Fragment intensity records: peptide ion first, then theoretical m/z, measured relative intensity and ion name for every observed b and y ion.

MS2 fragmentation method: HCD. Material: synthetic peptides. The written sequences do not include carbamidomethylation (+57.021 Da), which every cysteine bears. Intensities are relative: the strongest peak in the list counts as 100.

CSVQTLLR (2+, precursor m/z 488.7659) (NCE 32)
175.119 21 y1
248.070 34 b2
288.203 15 y2
315.700 1 y5(2+)
347.138 13 b3
365.235 1 y6(2+)
401.287 15 y3
475.197 2 b4
502.335 60 y4
630.393 100 y5
729.462 77 y6
816.494 40 y7

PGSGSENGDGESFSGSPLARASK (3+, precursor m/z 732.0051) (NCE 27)
371.732 50 y7(2+)
487.275 25 y10(2+)
697.357 25 y14(2+)
742.457 100 y7
801.301 25 b9
840.403 25 y17(2+)
886.510 50 y9
973.543 50 y10
976.951 25 y20(2+)
1020.467 25 y21(2+)
1048.978 50 y22(2+)
1074.397 25 b12

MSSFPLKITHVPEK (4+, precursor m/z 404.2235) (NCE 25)
147.113 13 y1
187.108 4 y3(2+)
219.080 4 b2
236.642 2 y4(2+)
276.155 5 y2
305.171 2 y5(2+)
355.695 2 y6(2+)
373.208 53 y3
387.905 21 y10(3+)
412.237 3 y7(2+)
436.927 18 y11(3+)
465.938 4 y12(3+)
472.277 10 y4
476.285 13 y8(2+)
494.949 42 y13(3+)
532.827 8 y9(2+)
571.805 4 b10(2+)
581.353 100 y10(2+)
609.336 4 y5
654.887 29 y11(2+)
698.403 7 y12(2+)
710.383 8 y6
823.467 8 y7
951.562 6 y8
1005.544 2 b9

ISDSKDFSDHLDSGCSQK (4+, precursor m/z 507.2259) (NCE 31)
147.113 21 y1
201.123 15 b2
275.171 5 y2
362.203 3 y3
516.232 11 y9(2+)
522.234 3 y4
541.907 8 y14(3+)
566.749 8 b10(2+)
570.918 28 y15(3+)
579.255 8 y5
609.260 17 y16(3+)
617.262 6 y11(2+)
638.271 100 y17(3+)
646.304 5 b6
666.288 18 y6
690.796 14 y12(2+)
748.310 38 y13(2+)
781.315 46 y7
812.357 8 y14(2+)
855.873 7 y15(2+)
894.399 21 y8

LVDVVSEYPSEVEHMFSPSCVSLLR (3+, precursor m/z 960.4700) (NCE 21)
213.160 16 b2
328.187 26 b3
427.255 41 b4
466.255 2 y8(2+)
526.324 28 b5
613.356 6 b6
717.355 1 y12(2+)
742.398 8 b7
792.383 1 b14(2+)
831.411 2 y14(2+)
905.461 9 b8
931.503 5 y8
939.448 1 y16(2+)
987.974 55 y17(2+)
1018.535 5 y9
1069.506 42 y18(2+)
1134.027 19 y19(2+)
1165.603 2 y10
1177.543 100 y20(2+)
1218.589 4 b11
1227.077 53 y21(2+)
1276.612 7 y22(2+)
1334.125 25 y23(2+)

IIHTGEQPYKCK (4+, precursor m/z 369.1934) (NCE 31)
147.113 10 y1
182.621 2 b3(2+)
307.143 61 y2
326.177 2 b6(2+)
348.181 44 y5(2+)
364.234 6 b3
412.210 3 y6(2+)
416.533 48 y10(3+)
435.238 41 y3
454.227 11 y11(3+)
465.282 1 b4
476.731 4 y7(2+)
505.242 17 y8(2+)
555.766 42 y9(2+)
598.302 30 y4
624.296 13 y10(2+)
651.346 5 b6
695.354 100 y5
779.405 2 b7
823.413 2 y6
952.456 2 y7
1009.477 3 y8
1110.525 2 y9

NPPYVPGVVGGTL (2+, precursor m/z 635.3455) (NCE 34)
132.102 59 y1
212.103 34 b2
233.150 63 y2
290.171 10 y3
309.156 22 b3
446.261 18 y5
472.219 37 b4
571.287 76 b5
699.404 53 y8
725.362 38 b7
824.430 100 b8
923.499 24 b9
980.520 9 b10
1138.589 6 b12

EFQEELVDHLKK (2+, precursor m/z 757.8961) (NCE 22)
147.113 37 y1
275.208 28 y2
277.118 12 b2
388.292 14 y3
405.177 19 b3
525.351 100 y4
534.219 15 b4
555.811 2 y9(2+)
619.841 58 y10(2+)
640.378 46 y5
663.262 20 b5
684.843 28 b11(2+)
693.375 34 y11(2+)
739.446 39 y6
776.346 25 b6
852.530 33 y7
875.415 19 b7
981.573 28 y8
990.441 32 b8
1110.615 34 y9
1127.500 9 b9
1238.674 10 y10
1240.584 17 b10
1368.679 22 b11

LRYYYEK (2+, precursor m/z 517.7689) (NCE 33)
147.113 83 y1
270.192 20 b2
276.155 19 y2
380.195 1 b5(2+)
433.256 18 b3
439.219 13 y3
596.319 99 b4
602.282 5 y4
759.382 100 b5
765.345 12 y5
888.425 98 b6
921.446 3 y6